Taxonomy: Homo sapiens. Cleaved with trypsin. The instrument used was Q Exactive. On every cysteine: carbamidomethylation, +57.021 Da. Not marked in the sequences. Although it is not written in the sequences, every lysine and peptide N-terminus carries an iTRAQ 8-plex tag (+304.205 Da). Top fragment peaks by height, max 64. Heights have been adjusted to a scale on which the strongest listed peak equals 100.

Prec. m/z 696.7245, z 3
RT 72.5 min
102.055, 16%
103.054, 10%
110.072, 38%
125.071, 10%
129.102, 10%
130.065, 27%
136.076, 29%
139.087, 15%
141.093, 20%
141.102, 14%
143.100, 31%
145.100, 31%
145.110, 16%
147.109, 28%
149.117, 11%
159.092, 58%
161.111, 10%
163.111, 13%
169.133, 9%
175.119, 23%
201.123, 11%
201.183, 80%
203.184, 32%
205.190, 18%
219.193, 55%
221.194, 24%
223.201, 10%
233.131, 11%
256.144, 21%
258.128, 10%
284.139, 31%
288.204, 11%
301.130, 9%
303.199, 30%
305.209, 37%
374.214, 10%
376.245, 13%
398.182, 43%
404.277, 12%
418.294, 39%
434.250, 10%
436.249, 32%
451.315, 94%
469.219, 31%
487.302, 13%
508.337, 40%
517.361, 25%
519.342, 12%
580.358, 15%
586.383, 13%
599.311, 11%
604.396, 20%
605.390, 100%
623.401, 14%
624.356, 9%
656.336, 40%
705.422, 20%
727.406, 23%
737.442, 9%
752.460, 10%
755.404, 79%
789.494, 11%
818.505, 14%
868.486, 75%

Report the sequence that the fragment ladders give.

Precursor at m/z 696.7245 and 3+, hence neutral mass 2087.152 Da.

From a start of water plus a proton (19.018), the y ions read from the C-terminal end:
y1 451.315: +432.297 = K(+304.21)
y2 508.337: +57.022 = G
y3 605.390: +97.053 = P
y4 752.460: +147.070 = F
Going from the last y ion to the whole peptide (MH+): 1335.70 = a gap (residues unknown)

b ladder, read from the N-terminal end, beginning with a proton (1.007):
b1 436.249: +435.242 = M with the terminal +304.21
b2 599.311: +163.062 = Y
b3 656.336: +57.025 = G
b4 755.404: +99.068 = V
b5 868.486: +113.082 = L/I

Joining the ladders at b 868.486 and y 752.460: 468.22 = a gap (residues unknown)

Result: MYGVL[gap 468.22]FPGK, incomplete where a mass is shown. L is written for L/I.

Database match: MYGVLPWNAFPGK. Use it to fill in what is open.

Gap 468.22 -> PWNA (468.212)
Peptide mass: 2087.149 Da (calculated).

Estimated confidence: very strong, 99%
Peak labels:
ion	m/z
y3	605.390
y1	451.315
b4	755.404
b5	868.486
immonium W	159.092
internal PWN	398.182
y2	508.337
b3	656.336
intact tag	305.209
b1	436.249
internal PWNA	469.219
y3²⁺	303.199
immonium Y	136.076
a4	727.406
b2	599.311
y4	752.460